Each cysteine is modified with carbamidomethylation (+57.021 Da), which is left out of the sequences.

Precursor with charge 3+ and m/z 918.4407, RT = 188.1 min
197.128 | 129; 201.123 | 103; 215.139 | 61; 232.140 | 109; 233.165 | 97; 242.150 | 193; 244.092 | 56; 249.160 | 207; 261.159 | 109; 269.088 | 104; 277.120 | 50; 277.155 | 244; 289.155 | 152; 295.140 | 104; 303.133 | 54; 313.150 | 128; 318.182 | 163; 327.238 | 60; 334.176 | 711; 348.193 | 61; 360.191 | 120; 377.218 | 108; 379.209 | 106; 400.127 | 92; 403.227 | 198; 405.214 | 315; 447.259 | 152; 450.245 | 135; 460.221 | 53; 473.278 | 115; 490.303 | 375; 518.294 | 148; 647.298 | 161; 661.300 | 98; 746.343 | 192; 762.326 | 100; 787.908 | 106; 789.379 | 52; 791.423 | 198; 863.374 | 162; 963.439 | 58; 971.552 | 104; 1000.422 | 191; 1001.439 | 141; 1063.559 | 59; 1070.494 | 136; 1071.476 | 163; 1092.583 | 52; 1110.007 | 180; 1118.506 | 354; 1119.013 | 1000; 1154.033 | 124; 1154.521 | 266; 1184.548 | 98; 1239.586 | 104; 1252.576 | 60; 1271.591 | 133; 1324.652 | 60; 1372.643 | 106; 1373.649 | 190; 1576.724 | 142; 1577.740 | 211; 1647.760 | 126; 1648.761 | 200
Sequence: GIYLAPSQFEAGFTSLAHTEEDVDR
Match confidence: firm, 99%
Mods: none
Molecular formula: C122H181N31O42
Cleavages seen: 12 of 24
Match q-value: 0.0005
Protein: Glutamate-1-semialdehyde 2,1-aminomutase (hemL, K9VQF8)
Location: 396-420
Observed mass: 2752.300 Da
Specificity: one end was not made by the enzyme
Annotation: 762.326 -> y6 | 863.374 -> y7 | 1000.422 -> y8 | 1071.476 -> y9 | 1184.548 -> y10 | 1271.591 -> y11 | 1372.643 -> y12 | 1576.724 -> y14 | 1647.760 -> y15 | 1118.506 -> y20^2 | 1154.033 -> y21^2 | 334.176 -> b3 | 447.259 -> b4 | 518.294 -> b5 | 1110.007 -> y20-NH3^2 | 490.303 -> a5 | 295.140 -> int. PSQ-H2O | 313.150 -> int. PSQ | 348.193 -> int. YLA | 460.221 -> int. PSQF | 1577.740 -> y14+i | 1648.761 -> y15+i

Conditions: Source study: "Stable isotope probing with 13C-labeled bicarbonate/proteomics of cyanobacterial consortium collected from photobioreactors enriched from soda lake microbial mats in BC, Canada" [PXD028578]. The sample material stems from Phormidium sp. OSCR. Experimental condition: material: cell pellet; treatment: 13C-bicarbonate (2% 13C); setting: stirred photobioreactor, 16:8 h light:dark. The digest was prepared with trypsin. How were the spectra acquired? On Q Exactive, using HCD.